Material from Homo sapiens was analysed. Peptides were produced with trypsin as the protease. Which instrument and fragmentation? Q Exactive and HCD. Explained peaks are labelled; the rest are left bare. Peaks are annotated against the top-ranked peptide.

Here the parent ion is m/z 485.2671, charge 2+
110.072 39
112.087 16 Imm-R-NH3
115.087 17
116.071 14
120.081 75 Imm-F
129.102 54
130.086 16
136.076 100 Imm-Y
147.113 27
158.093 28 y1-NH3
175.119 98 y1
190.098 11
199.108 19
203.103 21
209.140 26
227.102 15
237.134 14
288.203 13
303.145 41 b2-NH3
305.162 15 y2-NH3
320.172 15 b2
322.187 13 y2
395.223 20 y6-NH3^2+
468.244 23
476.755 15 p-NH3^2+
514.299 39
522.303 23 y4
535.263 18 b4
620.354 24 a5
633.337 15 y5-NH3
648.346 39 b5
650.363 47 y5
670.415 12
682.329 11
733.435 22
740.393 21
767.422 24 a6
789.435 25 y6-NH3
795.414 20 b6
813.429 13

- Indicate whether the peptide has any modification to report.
  None.

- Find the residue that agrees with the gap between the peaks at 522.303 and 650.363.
  It works out to 128.060, which fits glutamine (Q) (residue mass 128.059).

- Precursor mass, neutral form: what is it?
  It is 968.520 Da, since (m/z − 1.00728) × 2 gives that value.

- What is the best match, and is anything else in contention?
  YRQSLFR
Assignment confidence: near certain

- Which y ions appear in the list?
  y1, y2, y4 and y5.

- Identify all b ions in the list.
  b2, b4, b5 and b6.

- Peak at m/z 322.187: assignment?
  m/z 322.187 represents y2, namely the last 2 residues (FR), charge 1+.